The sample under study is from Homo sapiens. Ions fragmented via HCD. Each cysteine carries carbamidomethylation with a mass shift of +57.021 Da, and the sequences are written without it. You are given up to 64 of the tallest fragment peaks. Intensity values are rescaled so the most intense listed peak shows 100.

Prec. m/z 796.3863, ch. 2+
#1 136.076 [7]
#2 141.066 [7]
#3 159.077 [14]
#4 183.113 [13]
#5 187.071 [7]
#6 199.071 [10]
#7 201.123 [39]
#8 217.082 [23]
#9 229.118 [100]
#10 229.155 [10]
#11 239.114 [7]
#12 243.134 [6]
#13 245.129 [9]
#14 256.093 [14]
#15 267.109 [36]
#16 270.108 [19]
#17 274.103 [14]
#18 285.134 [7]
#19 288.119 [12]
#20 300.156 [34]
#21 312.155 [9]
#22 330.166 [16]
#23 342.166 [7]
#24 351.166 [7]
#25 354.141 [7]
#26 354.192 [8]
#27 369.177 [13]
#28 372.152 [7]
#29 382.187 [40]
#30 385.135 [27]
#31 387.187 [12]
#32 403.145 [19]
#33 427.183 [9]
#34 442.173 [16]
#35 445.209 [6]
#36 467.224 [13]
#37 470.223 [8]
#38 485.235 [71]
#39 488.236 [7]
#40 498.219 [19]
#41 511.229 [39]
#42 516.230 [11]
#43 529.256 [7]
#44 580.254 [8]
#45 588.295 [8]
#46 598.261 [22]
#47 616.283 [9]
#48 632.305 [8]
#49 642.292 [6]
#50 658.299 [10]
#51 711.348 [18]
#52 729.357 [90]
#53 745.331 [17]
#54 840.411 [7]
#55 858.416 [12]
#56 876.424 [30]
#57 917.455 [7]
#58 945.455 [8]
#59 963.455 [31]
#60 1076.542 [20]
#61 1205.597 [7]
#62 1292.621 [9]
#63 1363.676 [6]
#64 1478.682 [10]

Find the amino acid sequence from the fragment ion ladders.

The precursor at m/z 796.3863, charge 2+, has a neutral mass of 1590.758 Da.

y ions read from the C-terminal end; the starting point is water plus a proton (19.018):
y? 485.235: +466.217 = residues not identified by this step
y? 632.305: +147.070 = F
y? 729.357: +97.052 = P
y? 876.424: +147.067 = F
y? 963.455: +87.031 = S
y? 1076.542: +113.087 = L/I
y? 1292.621: +216.079 = a gap (could be D + T, or E + S, in either order)
y? 1478.682: +186.061 = a gap (could be W, or A + D, or E + G, in either order)
From the last y ion up to MH+: 113.08 = L/I

Take a proton (1.007) as the start and read the b series from the N-terminus:
b2 229.118: +228.111 = a gap (could be D + L/I, or E + V, or M + P, in either order)
b3 300.156: +71.038 = A
b4 387.187: +87.031 = S
b5 516.230: +129.043 = E

b 229.118 plus y 1478.682 differs from the neutral mass plus two protons by 115.03 = D

These singly charged ions give only part of the sequence: LDASELSFPF<466.217>. Mass does not tell L from I, so L stands for either.

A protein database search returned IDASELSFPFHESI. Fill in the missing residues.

466.217 = HESI (calculated 466.218)
Total: 1590.757 Da calculated, 1590.758 Da from the precursor.

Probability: 0.99
Assignments:
y4: 485.235
y5: 632.305
y6: 729.357
y7: 876.424
y8: 963.455
y9: 1076.542
y11: 1292.621
y13: 1478.682
b2: 229.118
b3: 300.156
b4: 387.187
b5: 516.230
y3-H2O: 330.166
y4-H2O: 467.224
y6-H2O: 711.348
y7-H2O: 858.416
y8-H2O: 945.455
b4-H2O: 369.177
b5-H2O: 498.219
a2: 201.123
a5: 488.236
int. AS-H2O: 141.066
int. AS: 159.077
int. DA: 187.071
int. SE-H2O: 199.071
int. SE: 217.082
int. HE-CO: 239.114
int. EL: 243.134
int. FP: 245.129
int. DAS-H2O: 256.093
int. HE: 267.109
int. ASE-H2O: 270.108
int. DAS: 274.103
int. FH: 285.134
int. ASE: 288.119
int. HES: 354.141
int. PFH: 382.187
int. DASE: 403.145
int. PFHE: 511.229
int. FPFH: 529.256
int. PFHES: 598.261